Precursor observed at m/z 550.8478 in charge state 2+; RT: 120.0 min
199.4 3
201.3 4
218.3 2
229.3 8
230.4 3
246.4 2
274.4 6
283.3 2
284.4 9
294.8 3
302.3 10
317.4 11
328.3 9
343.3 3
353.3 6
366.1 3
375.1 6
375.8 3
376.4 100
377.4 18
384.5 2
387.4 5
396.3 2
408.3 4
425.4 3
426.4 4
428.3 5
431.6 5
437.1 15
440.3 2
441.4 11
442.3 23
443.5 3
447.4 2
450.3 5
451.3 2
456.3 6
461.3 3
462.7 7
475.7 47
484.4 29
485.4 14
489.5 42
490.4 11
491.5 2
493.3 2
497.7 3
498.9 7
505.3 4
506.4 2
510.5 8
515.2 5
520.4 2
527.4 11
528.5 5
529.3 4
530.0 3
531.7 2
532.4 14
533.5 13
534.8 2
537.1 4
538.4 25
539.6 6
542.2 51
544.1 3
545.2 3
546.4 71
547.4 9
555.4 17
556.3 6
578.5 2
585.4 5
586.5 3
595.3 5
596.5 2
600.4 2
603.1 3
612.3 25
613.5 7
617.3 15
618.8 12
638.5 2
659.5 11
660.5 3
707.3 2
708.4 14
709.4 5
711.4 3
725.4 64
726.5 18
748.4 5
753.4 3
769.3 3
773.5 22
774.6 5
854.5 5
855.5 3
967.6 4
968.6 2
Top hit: DLVNIGLK[+229.1629] [near certain]
Chemical formula: C47[13C]4H90N11[15N]O14
Theoretical neutral mass: 1099.6804 Da
Mass error: +0.6 ppm
Backbone bonds with an ion: 6 of 7
Source protein: Transmembrane protein 43 (Tmem43, Q9DBS1)
Protein positions: 342-349
Protein's organism: Mus musculus
Residues the ladder does not order: D1-L2
Annotated peaks: {"376.4": "y1", "546.4": "y3", "725.4": "b7", "542.2": "p-H2O++", "489.5": "y2", "612.3": "b6", "538.4": "b5-NH3", "442.3": "b4", "773.5": "y5", "377.4": "y1 isotope", "726.5": "b7 isotope", "555.4": "b5", "437.1": "y6++", "708.4": "b7-NH3", "527.4": "a5", "490.4": "y2 isotope", "659.5": "y4", "328.3": "b3", "547.4": "y3 isotope", "229.3": "b2", "613.5": "b6 isotope", "556.3": "b5 isotope", "539.6": "b5-NH3 isotope", "709.4": "b7-NH3 isotope", "774.6": "y5 isotope", "443.5": "b4 isotope", "660.5": "y4 isotope"}

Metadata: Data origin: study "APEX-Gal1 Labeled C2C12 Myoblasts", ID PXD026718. Species: Mus musculus. Sample conditions: strain: C2C12; material: myoblast cells; treatment: APEX-galectin-1 proximity labeling; extract: streptavidin enrichment of biotinylated proteins. Peptides were produced with trypsin as the protease. Instrument: Orbitrap Fusion; fragmentation: CID. Fragment masses are of low resolution, good to about 0.5 m/z.